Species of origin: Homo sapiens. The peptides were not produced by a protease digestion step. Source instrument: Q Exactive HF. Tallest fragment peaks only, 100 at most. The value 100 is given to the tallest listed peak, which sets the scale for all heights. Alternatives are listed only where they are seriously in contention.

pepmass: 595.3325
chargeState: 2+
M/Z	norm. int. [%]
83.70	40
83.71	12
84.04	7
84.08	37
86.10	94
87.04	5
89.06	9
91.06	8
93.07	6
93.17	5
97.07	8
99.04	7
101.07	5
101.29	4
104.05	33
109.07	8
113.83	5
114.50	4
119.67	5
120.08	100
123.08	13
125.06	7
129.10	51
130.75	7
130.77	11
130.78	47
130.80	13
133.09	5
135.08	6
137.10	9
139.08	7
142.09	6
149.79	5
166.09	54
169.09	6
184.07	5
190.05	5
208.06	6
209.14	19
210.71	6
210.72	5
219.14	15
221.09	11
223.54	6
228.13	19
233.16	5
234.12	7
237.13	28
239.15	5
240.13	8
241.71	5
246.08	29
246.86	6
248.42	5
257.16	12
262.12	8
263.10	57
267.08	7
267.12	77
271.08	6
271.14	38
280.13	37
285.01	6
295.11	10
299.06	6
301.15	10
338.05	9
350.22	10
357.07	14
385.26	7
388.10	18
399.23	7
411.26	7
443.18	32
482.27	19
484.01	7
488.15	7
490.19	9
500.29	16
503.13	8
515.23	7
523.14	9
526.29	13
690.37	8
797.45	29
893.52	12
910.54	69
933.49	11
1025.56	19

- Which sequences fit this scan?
  KQKDPSLLNF, 0.99

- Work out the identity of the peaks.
  y1+ = 166.09 | y2+ = 280.13 | y6+ = 690.37 | y8+ = 933.49 | b2+ = 257.16 | b3+ = 385.26 | b4+ = 500.29 | b7+ = 797.45 | b7++ = 399.23 | b8+ = 910.54 | y2-H2O+ = 262.12 | y2-NH3+ = 263.10 | b2-H2O+ = 239.15 | b2-NH3+ = 240.13 | b4-H2O+ = 482.27 | b8-NH3+ = 893.52 | int. PSLL = 411.26 | Imm-Q-NH3 = 84.04 | Imm-K-NH3 = 84.08 | Imm-L/I = 86.10 | Imm-Q = 101.07 | Imm-F = 120.08